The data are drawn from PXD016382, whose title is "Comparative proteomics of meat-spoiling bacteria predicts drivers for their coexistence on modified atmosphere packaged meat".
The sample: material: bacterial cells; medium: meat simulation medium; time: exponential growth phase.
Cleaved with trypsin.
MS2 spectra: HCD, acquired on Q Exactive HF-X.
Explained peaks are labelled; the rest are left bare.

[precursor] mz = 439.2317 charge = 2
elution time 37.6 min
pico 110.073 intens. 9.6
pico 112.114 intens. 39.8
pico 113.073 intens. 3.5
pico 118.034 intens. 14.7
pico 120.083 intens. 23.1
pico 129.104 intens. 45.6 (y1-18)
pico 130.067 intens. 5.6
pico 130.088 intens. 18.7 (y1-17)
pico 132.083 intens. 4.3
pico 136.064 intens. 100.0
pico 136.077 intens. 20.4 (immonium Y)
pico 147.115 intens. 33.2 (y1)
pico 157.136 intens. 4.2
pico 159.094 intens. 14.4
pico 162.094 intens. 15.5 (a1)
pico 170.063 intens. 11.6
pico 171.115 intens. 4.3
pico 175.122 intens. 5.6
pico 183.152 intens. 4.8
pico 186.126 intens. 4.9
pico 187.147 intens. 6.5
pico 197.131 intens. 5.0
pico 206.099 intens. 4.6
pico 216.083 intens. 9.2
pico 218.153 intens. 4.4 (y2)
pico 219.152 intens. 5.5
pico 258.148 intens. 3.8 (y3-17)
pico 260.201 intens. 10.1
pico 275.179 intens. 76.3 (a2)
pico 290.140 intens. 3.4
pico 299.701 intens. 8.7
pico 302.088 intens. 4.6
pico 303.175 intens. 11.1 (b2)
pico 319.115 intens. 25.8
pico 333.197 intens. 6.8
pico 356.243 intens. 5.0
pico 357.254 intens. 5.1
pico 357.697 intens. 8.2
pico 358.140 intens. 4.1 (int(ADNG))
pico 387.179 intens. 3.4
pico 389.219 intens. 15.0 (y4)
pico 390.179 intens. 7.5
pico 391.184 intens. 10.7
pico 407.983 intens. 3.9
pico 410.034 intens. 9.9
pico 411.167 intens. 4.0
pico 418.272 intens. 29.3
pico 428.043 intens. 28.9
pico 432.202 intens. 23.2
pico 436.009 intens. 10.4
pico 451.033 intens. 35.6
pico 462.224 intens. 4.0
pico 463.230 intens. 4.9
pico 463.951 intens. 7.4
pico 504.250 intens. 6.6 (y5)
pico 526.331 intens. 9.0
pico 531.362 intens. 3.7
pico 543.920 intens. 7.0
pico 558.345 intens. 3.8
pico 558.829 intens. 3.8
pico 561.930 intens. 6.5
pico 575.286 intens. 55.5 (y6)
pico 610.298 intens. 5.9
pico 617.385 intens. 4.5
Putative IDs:
  (+26)-YLADNGAK (confidence 0.85)
PTMs: an acetaldehyde adduct on the N-terminus
Monoisotopic mass: 876.4341 Da
Backbone bonds with an ion: 5 of 7
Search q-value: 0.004
Stretches of unproven order: Y1-L2, N5-G6